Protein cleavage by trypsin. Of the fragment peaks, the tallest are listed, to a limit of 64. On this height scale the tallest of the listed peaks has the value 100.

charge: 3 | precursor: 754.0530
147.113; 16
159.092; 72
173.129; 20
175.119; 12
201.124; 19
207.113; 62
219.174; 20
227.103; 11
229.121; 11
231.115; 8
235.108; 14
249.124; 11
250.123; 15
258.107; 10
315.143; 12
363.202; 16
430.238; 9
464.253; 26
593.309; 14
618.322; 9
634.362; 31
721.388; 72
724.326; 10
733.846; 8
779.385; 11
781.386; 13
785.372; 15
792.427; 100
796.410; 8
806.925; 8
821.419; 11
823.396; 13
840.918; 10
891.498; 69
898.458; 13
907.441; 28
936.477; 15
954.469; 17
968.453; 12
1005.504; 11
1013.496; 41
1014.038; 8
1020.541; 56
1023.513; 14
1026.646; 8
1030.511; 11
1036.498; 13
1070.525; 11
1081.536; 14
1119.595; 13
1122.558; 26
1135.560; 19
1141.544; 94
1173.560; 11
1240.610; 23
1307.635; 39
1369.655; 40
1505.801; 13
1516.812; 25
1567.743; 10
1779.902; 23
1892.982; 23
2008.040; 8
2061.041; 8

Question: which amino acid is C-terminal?
Lysine (K).

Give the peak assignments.
mz,ion
147.113,y1
159.092,imm W
201.124,int(LD-CO)
207.113,a2
229.121,int(LD)
235.108,b2
250.123,y2
315.143,int(WQ)
363.202,y3
464.253,y4
634.362,y6
721.388,y7
785.372,b6
792.427,y8
806.925,y15 2+
891.498,y9
898.458,b7
1013.496,b8
1020.541,y10
1119.595,y11
1141.544,b9
1240.610,b10
1369.655,b11
2008.040,y18-H2O

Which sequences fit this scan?
AYWQVHLDQVEVASGLTLCK
Estimated probability: 0.99
Runners-up: none found

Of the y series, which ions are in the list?
y1, y2, y3, y4, y6, y7, y8, y9, y10, y11 and y15.

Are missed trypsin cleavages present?
Zero missed sites.